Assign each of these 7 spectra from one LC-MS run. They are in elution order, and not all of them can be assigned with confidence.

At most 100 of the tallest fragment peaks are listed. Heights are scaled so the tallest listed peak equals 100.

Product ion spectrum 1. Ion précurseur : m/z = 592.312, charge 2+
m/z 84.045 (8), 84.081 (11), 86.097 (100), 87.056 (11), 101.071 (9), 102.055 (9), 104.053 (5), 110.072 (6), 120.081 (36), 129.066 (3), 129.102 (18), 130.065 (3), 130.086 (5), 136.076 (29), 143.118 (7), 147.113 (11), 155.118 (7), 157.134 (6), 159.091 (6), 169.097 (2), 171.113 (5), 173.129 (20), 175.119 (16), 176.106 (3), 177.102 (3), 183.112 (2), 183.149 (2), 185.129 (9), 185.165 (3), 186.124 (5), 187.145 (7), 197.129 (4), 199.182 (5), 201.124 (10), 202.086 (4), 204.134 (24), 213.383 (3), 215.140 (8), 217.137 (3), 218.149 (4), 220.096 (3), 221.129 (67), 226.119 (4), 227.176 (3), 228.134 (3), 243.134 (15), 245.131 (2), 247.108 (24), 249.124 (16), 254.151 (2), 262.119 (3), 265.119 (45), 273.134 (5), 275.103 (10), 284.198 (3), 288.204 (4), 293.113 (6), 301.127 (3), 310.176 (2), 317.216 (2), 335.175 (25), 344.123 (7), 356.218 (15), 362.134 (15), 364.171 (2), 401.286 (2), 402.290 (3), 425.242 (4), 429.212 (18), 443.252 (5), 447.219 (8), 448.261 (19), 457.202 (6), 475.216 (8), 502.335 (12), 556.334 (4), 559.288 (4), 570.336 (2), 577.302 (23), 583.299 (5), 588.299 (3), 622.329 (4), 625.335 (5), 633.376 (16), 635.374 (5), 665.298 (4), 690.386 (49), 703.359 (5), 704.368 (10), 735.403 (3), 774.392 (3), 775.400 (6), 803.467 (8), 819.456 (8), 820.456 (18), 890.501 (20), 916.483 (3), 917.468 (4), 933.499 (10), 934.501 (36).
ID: TFNWMTLIR as its M+2 isotope [strong, 95%]
Mods: none; Bonds covered: 7 of 8
Fragment matches:
ion	m/z
Imm-L/I	86.097
Imm-N	87.056
Imm-M	104.053
Imm-F	120.081
Imm-W	159.091
y1	175.119
a2	221.129
b2	249.124
y2	288.204
a3	335.175
y3	401.286
y4	502.335
y5	633.376
y6	819.456
y6 iso1	820.456
y7	933.499
y7 iso1	934.501

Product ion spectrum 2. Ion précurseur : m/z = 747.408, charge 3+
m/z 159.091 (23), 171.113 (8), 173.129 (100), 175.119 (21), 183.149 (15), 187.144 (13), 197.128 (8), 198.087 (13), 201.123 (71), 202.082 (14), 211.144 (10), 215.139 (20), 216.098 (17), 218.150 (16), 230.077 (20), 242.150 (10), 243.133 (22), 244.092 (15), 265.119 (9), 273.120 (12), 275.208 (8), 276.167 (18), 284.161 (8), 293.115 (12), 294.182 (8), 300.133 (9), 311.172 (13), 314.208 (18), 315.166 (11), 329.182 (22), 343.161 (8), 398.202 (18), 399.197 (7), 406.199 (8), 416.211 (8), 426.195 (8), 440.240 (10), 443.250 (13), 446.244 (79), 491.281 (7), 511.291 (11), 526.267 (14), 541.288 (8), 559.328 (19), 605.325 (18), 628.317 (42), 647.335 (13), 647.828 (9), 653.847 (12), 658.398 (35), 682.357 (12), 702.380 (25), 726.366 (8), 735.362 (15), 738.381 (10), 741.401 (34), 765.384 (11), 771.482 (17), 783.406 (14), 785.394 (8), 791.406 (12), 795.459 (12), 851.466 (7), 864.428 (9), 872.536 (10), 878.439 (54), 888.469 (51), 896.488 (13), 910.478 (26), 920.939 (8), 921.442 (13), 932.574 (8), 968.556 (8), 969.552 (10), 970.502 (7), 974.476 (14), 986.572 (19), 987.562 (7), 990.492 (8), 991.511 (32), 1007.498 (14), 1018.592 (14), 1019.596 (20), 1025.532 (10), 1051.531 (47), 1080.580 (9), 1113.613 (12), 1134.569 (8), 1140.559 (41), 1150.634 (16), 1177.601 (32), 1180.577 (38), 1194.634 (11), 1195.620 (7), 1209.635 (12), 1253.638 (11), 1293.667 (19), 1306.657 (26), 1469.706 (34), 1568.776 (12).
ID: KSVFGYTLEDINTIVLPMAK as its M+1 isotope [very strong, 98%]
Mods: none; Bonds covered: 12 of 19
Fragment matches:
ion	m/z
y2-NH3	201.123
y2	218.150
int. INT-H2O	311.172
int. TIV	314.208
int. INT	329.182
int. DIN	343.161
b8-NH3++	440.240
y4	446.244
y5	559.328
y6	658.398
b6	682.357
precursor-NH3+++	741.401
y7	771.482
b7	783.406
b14++	791.406
y8	872.536
b8	896.488
y9-H2O	968.556
y9-NH3	969.552
y9	986.572
b9	1025.532
b10	1140.559
b11	1253.638

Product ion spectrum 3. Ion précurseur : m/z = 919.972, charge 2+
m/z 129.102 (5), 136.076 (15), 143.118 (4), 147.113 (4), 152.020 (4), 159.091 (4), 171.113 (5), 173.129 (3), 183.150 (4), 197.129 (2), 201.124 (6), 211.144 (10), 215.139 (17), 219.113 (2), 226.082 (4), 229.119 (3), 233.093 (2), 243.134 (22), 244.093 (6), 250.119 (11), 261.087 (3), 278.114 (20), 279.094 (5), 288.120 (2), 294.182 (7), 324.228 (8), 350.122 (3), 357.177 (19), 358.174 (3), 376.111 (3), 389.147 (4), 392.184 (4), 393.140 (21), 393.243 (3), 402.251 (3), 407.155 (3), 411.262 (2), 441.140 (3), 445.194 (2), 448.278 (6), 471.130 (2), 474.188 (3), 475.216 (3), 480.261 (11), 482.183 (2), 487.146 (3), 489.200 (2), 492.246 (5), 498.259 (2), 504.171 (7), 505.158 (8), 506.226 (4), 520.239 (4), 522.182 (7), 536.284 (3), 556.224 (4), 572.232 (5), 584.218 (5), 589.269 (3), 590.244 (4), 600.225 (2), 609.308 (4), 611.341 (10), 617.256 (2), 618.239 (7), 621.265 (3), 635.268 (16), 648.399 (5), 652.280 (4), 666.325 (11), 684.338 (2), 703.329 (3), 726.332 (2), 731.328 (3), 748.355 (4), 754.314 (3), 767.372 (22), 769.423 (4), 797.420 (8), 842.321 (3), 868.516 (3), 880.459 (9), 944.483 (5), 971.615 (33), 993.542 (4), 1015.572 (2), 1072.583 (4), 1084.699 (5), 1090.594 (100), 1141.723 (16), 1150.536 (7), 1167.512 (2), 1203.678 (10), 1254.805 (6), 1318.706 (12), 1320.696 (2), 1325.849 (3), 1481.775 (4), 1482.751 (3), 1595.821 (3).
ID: IENYDIPLITGEWFK as its M+1 isotope [very strong, 99%]
Mods: none; Bonds covered: 13 of 14
Fragment matches:
ion	m/z
y1-H2O	129.102
Imm-Y	136.076
y1	147.113
Imm-W	159.091
int. IP-CO	183.150
int. DI-CO	201.124
int. IP	211.144
a2	215.139
int. EN-H2O	226.082
int. DI	229.119
b2	243.134
int. EN	244.093
int. NY-CO	250.119
int. NY	278.114
int. TGE	288.120
y2	294.182
int. IPL	324.228
b3	357.177
int. ENY-H2O	389.147
int. YDI	392.184
int. NYD	393.140
int. ENY	407.155
y3	480.261
a4	492.246
int. NYDI	506.226
b4	520.239
int. ENYD	522.182
y4	609.308
int. PLITGE	611.341
b5-H2O	617.256
b5-NH3	618.239
b5	635.268
y5	666.325
b6-NH3	731.328
b6	748.355
y6	767.372
y7	880.459
y8	993.542
y9-H2O	1072.583
y9	1090.594
y10	1203.678
y11	1318.706
y12	1481.775
y13	1595.821

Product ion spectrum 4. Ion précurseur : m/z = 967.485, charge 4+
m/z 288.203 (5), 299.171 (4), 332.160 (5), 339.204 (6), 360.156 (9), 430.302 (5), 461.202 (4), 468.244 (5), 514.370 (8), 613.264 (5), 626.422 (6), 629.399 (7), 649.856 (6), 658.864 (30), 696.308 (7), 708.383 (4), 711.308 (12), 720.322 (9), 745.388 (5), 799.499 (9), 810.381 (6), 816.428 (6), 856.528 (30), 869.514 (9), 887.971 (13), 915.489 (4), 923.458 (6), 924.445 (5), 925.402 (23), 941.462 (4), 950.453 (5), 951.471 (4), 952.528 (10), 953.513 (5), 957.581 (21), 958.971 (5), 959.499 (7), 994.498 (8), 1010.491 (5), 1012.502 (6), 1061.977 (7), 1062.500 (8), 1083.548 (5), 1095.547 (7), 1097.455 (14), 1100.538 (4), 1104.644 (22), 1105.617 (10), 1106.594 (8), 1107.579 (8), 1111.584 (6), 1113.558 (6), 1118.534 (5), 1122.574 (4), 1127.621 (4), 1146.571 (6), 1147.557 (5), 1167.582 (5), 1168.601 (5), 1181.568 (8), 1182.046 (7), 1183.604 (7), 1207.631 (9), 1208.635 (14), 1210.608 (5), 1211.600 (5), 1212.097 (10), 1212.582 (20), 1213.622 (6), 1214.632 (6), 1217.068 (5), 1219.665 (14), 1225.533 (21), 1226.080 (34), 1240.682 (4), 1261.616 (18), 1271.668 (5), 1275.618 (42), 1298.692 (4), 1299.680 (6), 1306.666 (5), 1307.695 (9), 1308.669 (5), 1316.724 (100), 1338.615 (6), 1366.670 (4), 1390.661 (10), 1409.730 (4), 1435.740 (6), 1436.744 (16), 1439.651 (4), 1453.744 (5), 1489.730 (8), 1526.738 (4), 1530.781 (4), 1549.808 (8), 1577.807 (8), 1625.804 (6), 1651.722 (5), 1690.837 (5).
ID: FRYEDVN(+0.98)GDGAITPDDRTVIGSAVPDFTGGLDLILR as its M+1 isotope [strong, 90%]
Mods: deamidation on N7; Bonds covered: 20 of 35
Fragment matches:
ion	m/z
y2	288.203
int. PDF	360.156
int. PDFT	461.202
y4	514.370
b11++	613.264
y5	629.399
y12-H2O++	649.856
y12++	658.864
b5	711.308
b13++	720.322
y7	799.499
b6	810.381
y8	856.528
b7	925.402
y9	957.581
b19++	1061.977
b9	1097.455
y10	1104.644
b20++	1118.534
b22-H2O++	1181.568
b22-NH3++	1182.046
b23-H2O++	1217.068
y11	1219.665
b11	1225.533
b23++	1226.080
b24++	1275.618
y12-H2O	1298.692
y12-NH3	1299.680
y12	1316.724
b12	1338.615
b13	1439.651
b15	1651.722

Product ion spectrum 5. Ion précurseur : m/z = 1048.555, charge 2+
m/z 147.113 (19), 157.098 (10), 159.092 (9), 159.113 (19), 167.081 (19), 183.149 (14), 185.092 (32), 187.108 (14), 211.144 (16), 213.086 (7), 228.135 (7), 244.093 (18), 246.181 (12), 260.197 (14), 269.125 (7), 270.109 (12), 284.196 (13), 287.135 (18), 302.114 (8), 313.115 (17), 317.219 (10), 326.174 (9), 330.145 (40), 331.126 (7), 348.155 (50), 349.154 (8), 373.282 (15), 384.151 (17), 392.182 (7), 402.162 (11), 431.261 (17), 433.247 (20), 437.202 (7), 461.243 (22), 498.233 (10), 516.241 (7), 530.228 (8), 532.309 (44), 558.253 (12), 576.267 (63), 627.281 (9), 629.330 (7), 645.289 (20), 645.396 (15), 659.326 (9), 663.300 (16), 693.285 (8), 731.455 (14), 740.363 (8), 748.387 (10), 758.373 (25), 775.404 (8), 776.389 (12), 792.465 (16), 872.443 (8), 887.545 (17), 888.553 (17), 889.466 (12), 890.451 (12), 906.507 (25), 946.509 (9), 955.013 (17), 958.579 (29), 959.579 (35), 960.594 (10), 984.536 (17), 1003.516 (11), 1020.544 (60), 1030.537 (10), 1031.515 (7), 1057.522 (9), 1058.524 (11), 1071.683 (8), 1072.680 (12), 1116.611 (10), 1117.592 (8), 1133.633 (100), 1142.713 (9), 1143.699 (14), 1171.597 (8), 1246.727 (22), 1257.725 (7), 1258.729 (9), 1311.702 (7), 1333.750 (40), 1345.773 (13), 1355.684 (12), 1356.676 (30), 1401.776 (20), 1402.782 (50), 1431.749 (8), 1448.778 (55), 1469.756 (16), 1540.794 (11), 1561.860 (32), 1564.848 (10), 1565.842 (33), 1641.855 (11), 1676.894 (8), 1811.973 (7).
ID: SVPSYLDSILNNFITNAVK as its M+1 isotope [very strong, 99%]
Mods: none; Bonds covered: 16 of 18
Fragment matches:
ion	m/z
y1	147.113
a2	159.113
b2	187.108
y2	246.181
int. TNA-H2O	269.125
int. TNA	287.135
y3	317.219
int. PSY-H2O	330.145
int. PSY	348.155
int. YLD	392.182
y4	431.261
int. PSYL	461.243
b5-H2O	516.241
y5	532.309
int. PSYLD	576.267
b6-H2O	629.330
y6	645.396
int. PSYLDS	663.300
y7	792.465
y8	906.507
y17++	955.013
y9-NH3	1003.516
y9	1020.544
y10-NH3	1116.611
y10	1133.633
b11-H2O	1171.597
y11	1246.727
y12	1333.750
y13-NH3	1431.749
y13	1448.778
y14	1561.860
y16	1811.973

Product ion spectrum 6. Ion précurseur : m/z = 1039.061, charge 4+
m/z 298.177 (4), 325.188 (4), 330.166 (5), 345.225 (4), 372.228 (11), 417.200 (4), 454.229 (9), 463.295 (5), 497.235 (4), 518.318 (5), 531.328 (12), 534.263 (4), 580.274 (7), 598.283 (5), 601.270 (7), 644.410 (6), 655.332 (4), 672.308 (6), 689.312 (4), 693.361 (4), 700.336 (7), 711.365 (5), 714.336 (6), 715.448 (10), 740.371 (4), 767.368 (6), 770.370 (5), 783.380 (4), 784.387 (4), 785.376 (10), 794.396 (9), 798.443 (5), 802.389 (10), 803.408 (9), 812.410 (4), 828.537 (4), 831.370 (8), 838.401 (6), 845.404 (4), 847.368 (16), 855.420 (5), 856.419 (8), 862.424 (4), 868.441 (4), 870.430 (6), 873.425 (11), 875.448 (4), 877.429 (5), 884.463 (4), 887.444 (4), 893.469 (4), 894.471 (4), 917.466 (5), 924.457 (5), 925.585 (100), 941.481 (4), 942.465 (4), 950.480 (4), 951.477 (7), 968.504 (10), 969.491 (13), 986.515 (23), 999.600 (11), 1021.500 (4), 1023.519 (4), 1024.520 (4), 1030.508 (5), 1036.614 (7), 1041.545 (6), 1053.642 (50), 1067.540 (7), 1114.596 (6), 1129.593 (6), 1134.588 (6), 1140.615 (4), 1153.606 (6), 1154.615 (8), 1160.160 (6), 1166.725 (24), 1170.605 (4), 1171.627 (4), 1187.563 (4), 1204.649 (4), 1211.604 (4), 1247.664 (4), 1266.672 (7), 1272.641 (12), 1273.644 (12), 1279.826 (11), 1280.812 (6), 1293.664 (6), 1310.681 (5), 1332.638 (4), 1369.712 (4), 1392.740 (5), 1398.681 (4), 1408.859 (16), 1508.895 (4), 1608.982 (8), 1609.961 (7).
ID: TTDVTGNIALPSGVEM(+15.99)VMPGDNLTITVELIQPIALSVGLR as its M+2 isotope [weak, 45%]; alternatively TTDVTGNIALPSGVEMVM(+15.99)PGDNLTITVELIQPIALSVGLR as its M+2 isotope [weak, 40%]
Protein: Elongation factor Tu (tuf, A0ABU7IWV9); Position in protein: 336-375
Fragment matches for the leading candidate:
ion	m/z
int. LPS	298.177
int. TVE	330.166
y3	345.225
b4	417.200
y9++	463.295
int. PGDNL	497.235
y10-H2O++	518.318
y5	531.328
int. PGDNLT	598.283
y6	644.410
b7	689.312
y7	715.448
b8-H2O	784.387
b8-NH3	785.376
b8	802.389
y8	828.537
b9-H2O	855.420
b9-NH3	856.419
b9	873.425
y9	925.585
b10-H2O	968.504
b10-NH3	969.491
b10	986.515
y10-NH3	1036.614
y10	1053.642
y22++	1160.160
y11	1166.725
b12	1170.605
y12	1279.826
y13	1408.859
y15	1608.982

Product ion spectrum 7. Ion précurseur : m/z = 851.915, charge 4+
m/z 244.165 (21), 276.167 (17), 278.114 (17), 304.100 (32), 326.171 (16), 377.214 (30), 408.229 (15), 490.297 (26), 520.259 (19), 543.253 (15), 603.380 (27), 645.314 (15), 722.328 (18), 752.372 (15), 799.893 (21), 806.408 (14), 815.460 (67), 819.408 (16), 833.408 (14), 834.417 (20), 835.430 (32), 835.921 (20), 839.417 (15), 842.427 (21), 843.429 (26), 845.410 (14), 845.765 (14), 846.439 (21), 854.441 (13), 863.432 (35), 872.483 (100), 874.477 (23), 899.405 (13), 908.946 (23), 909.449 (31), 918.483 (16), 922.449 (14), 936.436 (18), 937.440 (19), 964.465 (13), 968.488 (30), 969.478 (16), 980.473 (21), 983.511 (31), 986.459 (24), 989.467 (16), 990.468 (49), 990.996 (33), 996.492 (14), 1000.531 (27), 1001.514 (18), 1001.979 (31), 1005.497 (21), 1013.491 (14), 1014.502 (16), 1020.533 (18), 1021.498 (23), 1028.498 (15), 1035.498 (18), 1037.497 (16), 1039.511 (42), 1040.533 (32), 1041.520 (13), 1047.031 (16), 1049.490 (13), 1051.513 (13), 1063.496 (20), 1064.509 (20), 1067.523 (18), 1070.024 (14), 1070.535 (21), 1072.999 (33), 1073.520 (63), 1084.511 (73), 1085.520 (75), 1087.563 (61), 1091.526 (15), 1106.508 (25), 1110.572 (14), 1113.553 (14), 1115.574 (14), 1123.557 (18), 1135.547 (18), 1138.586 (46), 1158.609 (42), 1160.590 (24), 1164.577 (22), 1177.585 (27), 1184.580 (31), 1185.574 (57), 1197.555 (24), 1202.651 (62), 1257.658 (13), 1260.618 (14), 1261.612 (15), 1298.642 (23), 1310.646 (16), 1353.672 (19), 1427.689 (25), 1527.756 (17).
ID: YTVTKDDYVVMSSETGVVEITPENVEFHGR as its M+3 isotope [strong, 90%]
Mods: none; Bonds covered: 9 of 29
Fragment matches:
ion	m/z
b9++	543.253
y5	645.314
y15-NH3++	833.408
b8	986.459
y27+++	1013.491
y19-NH3++	1035.498
b9-H2O	1067.523
y9	1084.511
b9	1085.520
b10	1184.580
y10	1185.574
y11	1298.642
y12	1427.689

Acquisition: Sample: Maribacter sp. MAR_2009_72. Sample conditions: strain: MAR_2009_72 (DSM 29384); material: cells; medium: HaHa_100V with 0.3 g/L casamino acids; treatment: galactose; dose: 2 g/L; time: harvest at OD600 0.25. Protein cleavage by trypsin. MS2 spectra: HCD, acquired on Q Exactive HF.